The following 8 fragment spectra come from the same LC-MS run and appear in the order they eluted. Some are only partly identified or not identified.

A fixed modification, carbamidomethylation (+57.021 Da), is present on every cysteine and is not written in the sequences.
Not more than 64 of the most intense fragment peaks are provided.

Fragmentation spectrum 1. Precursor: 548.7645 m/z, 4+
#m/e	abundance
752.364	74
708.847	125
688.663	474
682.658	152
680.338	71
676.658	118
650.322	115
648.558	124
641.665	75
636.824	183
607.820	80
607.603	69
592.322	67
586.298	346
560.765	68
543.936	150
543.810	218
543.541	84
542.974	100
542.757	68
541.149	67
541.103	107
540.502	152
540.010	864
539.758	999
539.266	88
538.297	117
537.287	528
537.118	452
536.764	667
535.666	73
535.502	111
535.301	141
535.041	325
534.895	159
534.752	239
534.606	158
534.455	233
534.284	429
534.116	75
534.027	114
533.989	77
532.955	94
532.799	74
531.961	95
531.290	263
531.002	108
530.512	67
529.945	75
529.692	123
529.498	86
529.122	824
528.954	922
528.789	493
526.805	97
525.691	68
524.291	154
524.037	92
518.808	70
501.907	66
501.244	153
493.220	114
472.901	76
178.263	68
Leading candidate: GADTRSTSGSTVADKNCSKIH
Confidence: fairly high
Other possibilities: none in contention
Residues whose order the peaks leave open: G1-A2, T4-R5, S6-T7, A13-H21
Peak identities: 536.76 (y9++), 688.66 (y19+++), 586.30 (y10++), 636.82 (y11++), 501.24 (b5), 708.85 (y13++), 650.32 (y18+++), 472.90 (y13+++), 752.36 (y14++), 680.34 (y12++), 560.77 (b12++), 501.91 (y14+++)

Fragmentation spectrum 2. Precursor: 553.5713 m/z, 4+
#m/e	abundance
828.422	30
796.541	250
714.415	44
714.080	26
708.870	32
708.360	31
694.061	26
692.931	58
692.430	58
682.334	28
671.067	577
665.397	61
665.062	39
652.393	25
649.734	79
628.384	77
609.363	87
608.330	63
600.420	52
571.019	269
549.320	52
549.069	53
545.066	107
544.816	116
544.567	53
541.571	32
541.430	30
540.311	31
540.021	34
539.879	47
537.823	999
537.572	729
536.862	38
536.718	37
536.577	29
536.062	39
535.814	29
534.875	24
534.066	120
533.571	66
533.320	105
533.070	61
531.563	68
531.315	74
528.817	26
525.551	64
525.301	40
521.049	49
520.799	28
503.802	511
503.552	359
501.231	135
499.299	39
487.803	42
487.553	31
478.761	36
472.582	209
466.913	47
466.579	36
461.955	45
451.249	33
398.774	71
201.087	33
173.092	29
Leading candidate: AEGKDAQKKKM(+15.99)PSPVKRALL
Confidence: fairly high
Other possibilities: none in contention
Residues whose order the peaks leave open: G3-K4, A6-K8, K10-S13, P14-V15, K16-L19
Peak identities: 537.82 (parent-CH4SO++++ isotope), 537.57 (parent-CH4SO++++), 671.07 (y18+++), 503.80 (y18++++ isotope), 503.55 (y18++++), 571.02 (y15+++), 796.54 (y7), 472.58 (b13+++), 501.23 (b5), 609.36 (y16+++), 628.38 (y11++), 398.77 (y7++), 692.93 (y12++ isotope), 692.43 (y12++), 549.07 (parent-H2O++++), 600.42 (y5), 549.32 (parent-NH3++++), 461.96 (y12+++), 714.42 (y19+++ isotope), 536.06 (y19++++ isotope), 478.76 (b9++), 201.09 (b2), 828.42 (b8), 173.09 (a2), 535.81 (y19++++), 694.06 (b19+++), 714.08 (y19+++)

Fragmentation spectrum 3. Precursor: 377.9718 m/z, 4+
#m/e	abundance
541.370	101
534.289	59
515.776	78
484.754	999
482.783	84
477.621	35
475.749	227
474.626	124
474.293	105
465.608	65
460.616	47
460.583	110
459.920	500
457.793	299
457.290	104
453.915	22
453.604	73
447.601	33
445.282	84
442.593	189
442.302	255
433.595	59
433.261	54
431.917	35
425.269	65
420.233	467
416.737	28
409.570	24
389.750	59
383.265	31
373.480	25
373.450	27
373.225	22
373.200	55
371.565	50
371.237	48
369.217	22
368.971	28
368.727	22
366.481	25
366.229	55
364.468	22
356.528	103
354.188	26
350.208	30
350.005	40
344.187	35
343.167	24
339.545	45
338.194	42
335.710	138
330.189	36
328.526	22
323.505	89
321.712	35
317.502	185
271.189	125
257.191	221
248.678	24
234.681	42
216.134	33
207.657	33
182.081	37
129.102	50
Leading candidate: SKLLVEGSNRRIH
Confidence: fairly high
Other possibilities: none in contention
Residues whose order the peaks leave open: S1-K2, G7-H13
Peak identities: 484.75 (y8++), 420.23 (y7++), 442.30 (b4), 475.75 (y8-H2O++), 335.71 (b6++), 271.19 (b5++), 356.53 (y9+++), 541.37 (b5), 323.51 (y8+++), 534.29 (y9++), 431.92 (y11+++), 216.13 (b2)

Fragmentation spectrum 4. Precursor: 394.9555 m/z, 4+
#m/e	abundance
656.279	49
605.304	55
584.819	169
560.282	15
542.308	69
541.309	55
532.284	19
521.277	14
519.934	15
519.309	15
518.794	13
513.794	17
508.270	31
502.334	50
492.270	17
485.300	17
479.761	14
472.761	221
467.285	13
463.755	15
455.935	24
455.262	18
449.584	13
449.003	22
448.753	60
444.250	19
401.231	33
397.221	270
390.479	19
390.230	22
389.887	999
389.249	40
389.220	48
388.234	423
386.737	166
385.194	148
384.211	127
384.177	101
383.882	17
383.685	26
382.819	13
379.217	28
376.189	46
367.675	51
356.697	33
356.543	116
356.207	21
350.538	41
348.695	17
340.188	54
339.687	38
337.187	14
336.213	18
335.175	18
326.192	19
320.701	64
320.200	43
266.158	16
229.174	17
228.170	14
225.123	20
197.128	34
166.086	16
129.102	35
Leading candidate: KGFGAAHDPHKPAPF
Confidence: medium
Other possibilities: none in contention
Peak identities: 397.22 (y7++), 384.18 (b8-NH3++), 383.69 (b8-H2O++), 532.28 (b6), 335.18 (b7++), 348.70 (y6++), 166.09 (y1)

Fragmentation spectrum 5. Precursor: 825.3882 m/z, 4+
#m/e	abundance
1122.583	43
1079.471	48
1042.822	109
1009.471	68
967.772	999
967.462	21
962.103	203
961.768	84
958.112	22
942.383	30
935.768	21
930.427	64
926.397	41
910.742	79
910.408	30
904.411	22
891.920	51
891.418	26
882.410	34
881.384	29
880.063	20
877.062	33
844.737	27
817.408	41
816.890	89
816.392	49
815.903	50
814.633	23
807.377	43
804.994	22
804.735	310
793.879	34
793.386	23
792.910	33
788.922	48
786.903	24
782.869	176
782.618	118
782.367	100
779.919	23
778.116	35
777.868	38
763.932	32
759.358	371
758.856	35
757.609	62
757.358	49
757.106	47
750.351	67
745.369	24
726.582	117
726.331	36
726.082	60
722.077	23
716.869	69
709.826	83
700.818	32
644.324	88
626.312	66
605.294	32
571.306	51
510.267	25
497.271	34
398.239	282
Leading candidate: TATHVEENVRETLGEDTCDARRSASDPKPG
Confidence: low
Other possibilities: none in contention
Peak identities: 967.77 (b26+++), 759.36 (y14++), 398.24 (y4), 782.87 (y28++++ 2nd isotope), 782.62 (y28++++ isotope), 1042.82 (b28+++), 782.37 (y28++++), 930.43 (y25+++), 757.61 (y27++++ 2nd isotope), 571.31 (y11++), 891.92 (b16++ isotope), 757.36 (y27++++ isotope), 1079.47 (b19++), 757.11 (y27++++), 891.42 (b16++), 510.27 (b5)

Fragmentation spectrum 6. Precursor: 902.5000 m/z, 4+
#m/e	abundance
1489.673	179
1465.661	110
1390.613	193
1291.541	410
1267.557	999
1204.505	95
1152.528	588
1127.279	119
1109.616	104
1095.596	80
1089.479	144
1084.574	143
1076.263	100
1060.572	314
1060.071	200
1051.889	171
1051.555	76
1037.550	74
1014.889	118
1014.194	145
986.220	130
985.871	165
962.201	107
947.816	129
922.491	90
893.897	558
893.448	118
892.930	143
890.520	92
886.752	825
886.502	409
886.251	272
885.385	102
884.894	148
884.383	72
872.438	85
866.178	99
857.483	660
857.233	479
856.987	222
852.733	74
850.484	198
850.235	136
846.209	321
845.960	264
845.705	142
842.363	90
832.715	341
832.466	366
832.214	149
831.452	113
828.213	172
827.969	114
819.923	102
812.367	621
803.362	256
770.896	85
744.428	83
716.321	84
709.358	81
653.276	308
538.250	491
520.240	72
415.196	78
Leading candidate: IIKVLAKSM(+15.99)DTSLAPDKVELATISRDAASGKVVY at M+1
Confidence: low
Other possibilities: none in contention
Peak identities: 886.75 (parent-CH4SO++++ 2nd isotope), 886.50 (parent-CH4SO++++ isotope), 846.21 (y32++++ 2nd isotope), 1060.57 (y20++ isotope), 886.25 (parent-CH4SO++++), 845.96 (y32++++ isotope), 1060.07 (y20++), 1051.89 (y30+++ isotope), 1084.57 (y31+++), 845.71 (y32++++), 1127.28 (y32+++), 831.45 (y16-H2O++), 1076.26 (b31+++), 744.43 (b14++), 1095.60 (y21++), 1051.56 (y30+++)

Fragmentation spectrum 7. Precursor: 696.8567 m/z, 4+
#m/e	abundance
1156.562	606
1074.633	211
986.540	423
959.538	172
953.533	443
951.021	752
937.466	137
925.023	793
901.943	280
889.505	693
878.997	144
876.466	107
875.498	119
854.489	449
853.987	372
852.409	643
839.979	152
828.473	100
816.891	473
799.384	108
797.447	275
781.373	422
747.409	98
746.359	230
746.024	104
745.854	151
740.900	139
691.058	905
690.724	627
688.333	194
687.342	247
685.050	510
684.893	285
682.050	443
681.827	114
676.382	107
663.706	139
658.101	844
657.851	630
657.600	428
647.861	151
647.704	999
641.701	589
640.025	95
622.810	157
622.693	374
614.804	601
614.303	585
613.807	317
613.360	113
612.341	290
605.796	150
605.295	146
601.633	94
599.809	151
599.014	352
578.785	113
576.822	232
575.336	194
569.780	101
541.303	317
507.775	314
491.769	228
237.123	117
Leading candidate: KAQLAEAAQAVAAAQAEAAEARARAEAM(+15.99)
Confidence: fairly high
Other possibilities: none in contention
Residues whose order the peaks leave open: K1-Q9, E17-M28
Peak identities: 852.41 (y17++), 816.89 (y16++), 781.37 (y15++), 541.30 (b11++), 612.34 (b13++), 901.94 (y18++), 576.82 (b12++), 746.36 (y14++ isotope), 491.77 (b10++), 647.86 (b14++), 745.85 (y14++), 937.47 (y19++), 681.83 (y13++), 747.41 (b16++), 601.63 (y18+++)

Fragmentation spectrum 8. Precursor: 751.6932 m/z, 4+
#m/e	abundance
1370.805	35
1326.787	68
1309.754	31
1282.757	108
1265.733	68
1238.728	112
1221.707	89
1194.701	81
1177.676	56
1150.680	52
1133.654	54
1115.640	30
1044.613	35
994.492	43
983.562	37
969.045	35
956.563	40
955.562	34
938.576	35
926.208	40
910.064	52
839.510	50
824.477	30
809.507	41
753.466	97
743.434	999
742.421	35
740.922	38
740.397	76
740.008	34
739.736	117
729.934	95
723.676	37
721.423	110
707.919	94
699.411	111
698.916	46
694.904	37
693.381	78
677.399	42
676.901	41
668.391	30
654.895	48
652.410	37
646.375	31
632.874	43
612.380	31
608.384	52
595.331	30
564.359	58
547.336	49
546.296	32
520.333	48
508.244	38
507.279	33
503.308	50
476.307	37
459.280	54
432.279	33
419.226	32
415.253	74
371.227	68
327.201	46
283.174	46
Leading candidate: ICEKRISGLQSLLPVLEKVVQVQRPL at M+1
Confidence: fairly high
Other possibilities: none in contention
Residues whose order the peaks leave open: I1-L12, L13-V15, L16-E17, V20-Q21, V22-Q23, R24-L26
Peak identities: 693.38 (b12++), 839.51 (y7), 654.90 (y11++), 809.51 (y14++), 740.92 (b13-H2O++), 938.58 (y8), 969.05 (b17++), 646.38 (b17+++), 612.38 (y5), 1309.75 (b23++)

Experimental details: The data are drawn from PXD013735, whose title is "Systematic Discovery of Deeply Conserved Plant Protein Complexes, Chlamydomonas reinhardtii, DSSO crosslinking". The sample was obtained from Chlamydomonas reinhardtii. Sample details: run type: fraction series; strain: UTEX 90; material: whole-cell native extract; treatment: DSSO crosslinking (0.5 mM, 1 hour); extract: size exclusion chromatography fraction of native extract; fraction: SEC fraction 16. Protease for the digest: chymotrypsin. Spectra from Orbitrap Fusion Lumos, fragmentation method CID.